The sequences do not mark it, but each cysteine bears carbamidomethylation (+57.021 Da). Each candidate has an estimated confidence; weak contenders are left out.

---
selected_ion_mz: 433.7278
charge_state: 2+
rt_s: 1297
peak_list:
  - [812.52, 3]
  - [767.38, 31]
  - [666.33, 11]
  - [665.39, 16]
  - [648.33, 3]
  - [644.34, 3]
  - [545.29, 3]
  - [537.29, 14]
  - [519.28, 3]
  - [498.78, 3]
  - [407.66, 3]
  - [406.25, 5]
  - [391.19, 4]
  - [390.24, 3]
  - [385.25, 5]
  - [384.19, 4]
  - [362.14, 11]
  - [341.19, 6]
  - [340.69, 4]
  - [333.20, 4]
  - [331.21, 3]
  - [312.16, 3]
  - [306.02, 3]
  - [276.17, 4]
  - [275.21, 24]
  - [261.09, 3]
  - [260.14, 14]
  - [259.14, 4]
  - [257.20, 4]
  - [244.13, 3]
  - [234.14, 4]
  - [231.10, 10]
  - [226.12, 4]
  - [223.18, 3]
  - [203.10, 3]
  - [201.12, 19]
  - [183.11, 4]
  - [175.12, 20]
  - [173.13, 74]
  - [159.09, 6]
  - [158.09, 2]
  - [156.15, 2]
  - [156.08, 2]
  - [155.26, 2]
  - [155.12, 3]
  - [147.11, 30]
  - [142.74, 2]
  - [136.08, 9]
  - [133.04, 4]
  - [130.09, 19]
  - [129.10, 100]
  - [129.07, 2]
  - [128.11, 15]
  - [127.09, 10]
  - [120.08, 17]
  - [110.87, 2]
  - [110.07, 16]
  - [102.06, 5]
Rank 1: VTEMMKK
Match confidence: 99%
Mods: none
Formula: C36H67N9O11S2
Calculated mass: 865.4401 Da
Precursor mass error: +1.0 ppm
Species: Homo sapiens
Measured neutral mass: 865.441 Da
Order not shown by the fragments: none
Assigned peaks: 147.11 [y1]; 275.21 [y2]; 406.25 [y3]; 537.29 [y4]; 666.33 [y5]; 767.38 [y6]; 384.19 [y6²⁺]; 201.12 [b2]; 129.10 [y1-H2O]; 130.09 [y1-NH3]; 257.20 [y2-H2O]; 183.11 [b2-H2O]; 312.16 [b3-H2O]; 173.13 [a2]; 203.10 [internal TE-CO]; 231.10 [internal TE]; 260.14 [internal MK]; 362.14 [internal TEM]; 102.06 [imm E]

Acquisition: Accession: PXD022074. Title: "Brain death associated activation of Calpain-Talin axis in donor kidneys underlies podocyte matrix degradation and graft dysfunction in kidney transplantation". Species of origin: Homo sapiens. Conditions of this sample: run type: fraction series; material: kidney cortex biopsy, pooled; fraction: gel slice 10. Peptides were generated by digestion with trypsin. Spectra from Q Exactive HF.